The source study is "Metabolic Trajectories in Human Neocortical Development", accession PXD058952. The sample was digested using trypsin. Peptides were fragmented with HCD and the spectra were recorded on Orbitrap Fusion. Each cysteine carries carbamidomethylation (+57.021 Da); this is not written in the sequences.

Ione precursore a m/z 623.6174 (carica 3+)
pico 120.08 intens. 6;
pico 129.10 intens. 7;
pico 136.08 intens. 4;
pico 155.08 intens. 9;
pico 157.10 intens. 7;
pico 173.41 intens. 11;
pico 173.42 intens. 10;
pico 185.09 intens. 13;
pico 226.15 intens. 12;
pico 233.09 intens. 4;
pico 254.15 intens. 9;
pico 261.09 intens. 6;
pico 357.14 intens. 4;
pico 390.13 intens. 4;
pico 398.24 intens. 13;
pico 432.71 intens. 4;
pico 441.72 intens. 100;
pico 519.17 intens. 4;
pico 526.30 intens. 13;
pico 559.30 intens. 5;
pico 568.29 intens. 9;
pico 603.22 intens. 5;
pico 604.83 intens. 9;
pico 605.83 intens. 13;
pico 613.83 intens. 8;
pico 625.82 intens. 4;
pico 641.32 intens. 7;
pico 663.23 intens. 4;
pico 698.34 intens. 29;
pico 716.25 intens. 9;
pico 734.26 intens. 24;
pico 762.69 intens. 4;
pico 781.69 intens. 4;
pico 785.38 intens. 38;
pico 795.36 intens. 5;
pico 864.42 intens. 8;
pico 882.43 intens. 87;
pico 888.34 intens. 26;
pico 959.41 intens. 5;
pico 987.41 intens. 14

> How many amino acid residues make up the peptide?
20 residues in total.

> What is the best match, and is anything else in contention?
MEEESGAPGVPSGN(deam)GAPGPK [99%]

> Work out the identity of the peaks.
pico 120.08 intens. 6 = unknown;
pico 129.10 intens. 7 = y1-H2O;
pico 136.08 intens. 4 = unknown;
pico 155.08 intens. 9 = int PG;
pico 157.10 intens. 7 = int GV;
pico 173.41 intens. 11 = unknown;
pico 173.42 intens. 10 = unknown;
pico 185.09 intens. 13 = int PS;
pico 226.15 intens. 12 = y2-H2O;
pico 233.09 intens. 4 = a2;
pico 254.15 intens. 9 = int PGV;
pico 261.09 intens. 6 = b2;
pico 357.14 intens. 4 = int PSGN(deam);
pico 390.13 intens. 4 = b3;
pico 398.24 intens. 13 = y4;
pico 432.71 intens. 4 = y10-H2O(2+);
pico 441.72 intens. 100 = y10(2+);
pico 519.17 intens. 4 = b4;
pico 526.30 intens. 13 = y6;
pico 559.30 intens. 5 = unknown;
pico 568.29 intens. 9 = y13(2+);
pico 603.22 intens. 5 = unknown;
pico 604.83 intens. 9 = unknown;
pico 605.83 intens. 13 = unknown;
pico 613.83 intens. 8 = unknown;
pico 625.82 intens. 4 = unknown;
pico 641.32 intens. 7 = y7;
pico 663.23 intens. 4 = b6;
pico 698.34 intens. 29 = y8;
pico 716.25 intens. 9 = b7-H2O;
pico 734.26 intens. 24 = b7;
pico 762.69 intens. 4 = unknown;
pico 781.69 intens. 4 = unknown;
pico 785.38 intens. 38 = y9;
pico 795.36 intens. 5 = unknown;
pico 864.42 intens. 8 = y10-H2O;
pico 882.43 intens. 87 = y10;
pico 888.34 intens. 26 = b9;
pico 959.41 intens. 5 = a10;
pico 987.41 intens. 14 = b10

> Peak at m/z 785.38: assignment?
The peak at m/z 785.38 is the ion y9, which here means the last 9 residues (SGNGAPGPK), charge 1+.

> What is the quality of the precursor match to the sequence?
m/z (calc) = 623.6159; error = +2.4 ppm.